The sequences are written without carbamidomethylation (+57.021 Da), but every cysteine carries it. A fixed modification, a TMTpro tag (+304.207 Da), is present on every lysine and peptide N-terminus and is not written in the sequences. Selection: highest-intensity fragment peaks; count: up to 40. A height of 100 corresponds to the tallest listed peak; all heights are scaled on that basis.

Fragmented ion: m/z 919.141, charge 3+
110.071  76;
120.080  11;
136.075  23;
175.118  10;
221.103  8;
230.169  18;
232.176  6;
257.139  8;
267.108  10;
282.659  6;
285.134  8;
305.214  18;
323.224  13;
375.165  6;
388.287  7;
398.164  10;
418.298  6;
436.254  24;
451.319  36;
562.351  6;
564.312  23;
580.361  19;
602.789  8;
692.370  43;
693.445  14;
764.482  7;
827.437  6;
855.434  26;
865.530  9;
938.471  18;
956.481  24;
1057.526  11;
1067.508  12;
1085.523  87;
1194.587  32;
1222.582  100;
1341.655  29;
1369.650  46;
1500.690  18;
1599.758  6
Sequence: MQQYTEHFMVAGYTAIEK, probability 99%
Modifications: only the fixed ones
Calculated monoisotopic mass: 2754.4006 Da
Intensity explained: 89%
Cleavages seen: 15 of 17
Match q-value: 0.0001
From protein: Ephrin type-A receptor 2 (Epha2, Q03145)
Position in protein: 919-936
Precursor neutral mass: 2754.401 Da
Labelled peaks: imm. H (110.071), imm. F (120.080), imm. Y (136.075), int. HF-CO (257.139), int. EH (267.108), int. HF (285.134), whole tag (305.214), b1 (436.254), y1 (451.319), y2-H2O (562.351), b2 (564.312), y2 (580.361), b7-H2O^2+ (602.789), b3 (692.370), y3 (693.445), y4 (764.482), y12-NH3^2+ (827.437), b4 (855.434), y5 (865.530), b5-H2O (938.471), b5 (956.481), a6 (1057.526), b6-H2O (1067.508), b6 (1085.523), a7 (1194.587), b7 (1222.582), a8 (1341.655), b8 (1369.650), b9 (1500.690), b10 (1599.758)

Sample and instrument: Taxon: Mus musculus. Recorded for this sample: material: chondrocytes; extract: total protein (unenriched); fraction: 10. Digestion was done with trypsin. The instrument was Orbitrap Fusion Lumos.